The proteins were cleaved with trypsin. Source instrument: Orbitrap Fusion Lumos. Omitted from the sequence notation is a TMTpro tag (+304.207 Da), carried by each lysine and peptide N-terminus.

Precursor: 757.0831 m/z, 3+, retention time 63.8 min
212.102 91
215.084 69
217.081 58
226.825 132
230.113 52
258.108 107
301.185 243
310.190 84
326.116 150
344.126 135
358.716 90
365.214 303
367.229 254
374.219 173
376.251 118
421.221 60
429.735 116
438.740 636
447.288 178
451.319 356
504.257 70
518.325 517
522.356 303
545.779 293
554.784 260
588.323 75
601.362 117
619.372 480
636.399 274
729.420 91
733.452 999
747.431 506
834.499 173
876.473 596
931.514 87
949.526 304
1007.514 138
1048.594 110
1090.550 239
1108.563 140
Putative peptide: AAATQEMTLVDTPNAK - almost certain, 99%
Modifications: only the fixed ones; Mass error: -0.3 ppm; Matched intensity: 70%; Bonds covered: 15 of 15; Residues the ladder does not order: none
Ion assignments:
PN internal 212.102
DT internal 217.081
TQ internal 230.113
QE internal 258.108
y3-NH3(2+) 310.190
y4-NH3(2+) 358.716
y4(2+) 367.229
b1 376.251
b2 447.288
y1 451.319
b3 518.325
y2 522.356
b4-H2O 601.362
b4 619.372
y3 636.399
b5-H2O 729.420
y4 733.452
b5 747.431
y5 834.499
b6 876.473
y6-H2O 931.514
y6 949.526
b7 1007.514
y7 1048.594
b8-H2O 1090.550
b8 1108.563